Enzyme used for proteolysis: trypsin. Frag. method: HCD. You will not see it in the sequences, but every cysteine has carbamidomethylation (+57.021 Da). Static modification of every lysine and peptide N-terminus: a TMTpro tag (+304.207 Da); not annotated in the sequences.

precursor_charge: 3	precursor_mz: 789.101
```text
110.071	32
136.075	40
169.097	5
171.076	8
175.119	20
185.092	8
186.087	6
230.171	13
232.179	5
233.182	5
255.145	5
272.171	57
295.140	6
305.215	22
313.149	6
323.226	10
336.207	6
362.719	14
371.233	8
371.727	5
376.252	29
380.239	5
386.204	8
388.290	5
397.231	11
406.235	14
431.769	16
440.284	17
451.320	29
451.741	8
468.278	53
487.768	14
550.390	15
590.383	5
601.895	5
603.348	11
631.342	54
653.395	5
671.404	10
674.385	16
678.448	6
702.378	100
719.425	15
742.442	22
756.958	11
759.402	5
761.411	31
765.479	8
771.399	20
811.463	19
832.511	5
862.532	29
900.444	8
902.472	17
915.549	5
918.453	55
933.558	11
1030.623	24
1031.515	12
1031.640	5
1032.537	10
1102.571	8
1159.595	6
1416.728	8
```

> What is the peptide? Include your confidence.
- APPTACYAGAAPAPSQVK [99%]

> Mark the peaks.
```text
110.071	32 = n/a
136.075	40 = immonium Y
169.097	5 = n/a
171.076	8 = n/a
175.119	20 = n/a
185.092	8 = n/a
186.087	6 = n/a
230.171	13 = n/a
232.179	5 = n/a
233.182	5 = n/a
255.145	5 = n/a
272.171	57 = n/a
295.140	6 = PSQ-H2O internal
305.215	22 = cleaved tag
313.149	6 = PSQ internal
323.226	10 = n/a
336.207	6 = n/a
362.719	14 = n/a
371.233	8 = n/a
371.727	5 = n/a
376.252	29 = b1
380.239	5 = n/a
386.204	8 = n/a
388.290	5 = n/a
397.231	11 = n/a
406.235	14 = n/a
431.769	16 = y5++
440.284	17 = n/a
451.320	29 = y1
451.741	8 = n/a
468.278	53 = n/a
487.768	14 = n/a
550.390	15 = y2
590.383	5 = n/a
601.895	5 = n/a
603.348	11 = n/a
631.342	54 = n/a
653.395	5 = b4-H2O
671.404	10 = b4
674.385	16 = n/a
678.448	6 = y3
702.378	100 = n/a
719.425	15 = n/a
742.442	22 = b5
756.958	11 = n/a
759.402	5 = n/a
761.411	31 = n/a
765.479	8 = y4
771.399	20 = n/a
811.463	19 = n/a
832.511	5 = n/a
862.532	29 = y5
900.444	8 = n/a
902.472	17 = b6
915.549	5 = n/a
918.453	55 = n/a
933.558	11 = n/a
1030.623	24 = y7
1031.515	12 = n/a
1031.640	5 = n/a
1032.537	10 = n/a
1102.571	8 = n/a
1159.595	6 = n/a
1416.728	8 = n/a
```

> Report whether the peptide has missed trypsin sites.
Missed sites: 0.

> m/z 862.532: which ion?
m/z 862.532 is due to y5, that is, the last 5 residues (PSQVK), charge 1+.

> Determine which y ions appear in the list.
y1, y2, y3, y4, y5 and y7.

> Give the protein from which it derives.
CCAAT/enhancer-binding protein beta (CEBPB, P17676), residues 243 to 260.